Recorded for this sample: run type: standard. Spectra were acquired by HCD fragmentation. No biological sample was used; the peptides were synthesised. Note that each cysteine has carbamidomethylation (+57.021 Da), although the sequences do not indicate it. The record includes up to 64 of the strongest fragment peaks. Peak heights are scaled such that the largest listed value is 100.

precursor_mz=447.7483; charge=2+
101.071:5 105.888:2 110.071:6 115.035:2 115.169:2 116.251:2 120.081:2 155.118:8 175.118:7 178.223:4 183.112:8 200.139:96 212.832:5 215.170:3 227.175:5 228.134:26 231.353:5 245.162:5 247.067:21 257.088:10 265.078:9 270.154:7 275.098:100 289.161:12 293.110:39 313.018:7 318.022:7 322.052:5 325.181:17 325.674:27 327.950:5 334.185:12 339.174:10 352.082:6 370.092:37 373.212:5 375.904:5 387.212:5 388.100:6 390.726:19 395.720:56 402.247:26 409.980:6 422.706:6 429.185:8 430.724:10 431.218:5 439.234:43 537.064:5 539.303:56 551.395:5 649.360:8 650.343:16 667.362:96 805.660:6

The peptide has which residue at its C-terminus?
R, arginine.

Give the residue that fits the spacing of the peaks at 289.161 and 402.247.
With a residue mass of 113.084, leucine or isoleucine (L/I) matches the gap of 113.086.

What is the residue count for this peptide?
A total of 7 residues.

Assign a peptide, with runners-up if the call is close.
#1 NIQHINR - 99%

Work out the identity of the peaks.
175.118 (y(1)); 289.161 (y(2)); 402.247 (y(3)); 539.303 (y(4)); 270.154 (y(4)²⁺); 667.362 (y(5)); 334.185 (y(5)²⁺); 390.726 (y(6)²⁺); 228.134 (b(2)); 650.343 (y(5)-NH3); 325.674 (y(5)-NH3²⁺); 200.139 (a(2)); 439.234 (prec-NH3²⁺); 101.071 (imm(Q)); 110.071 (imm(H))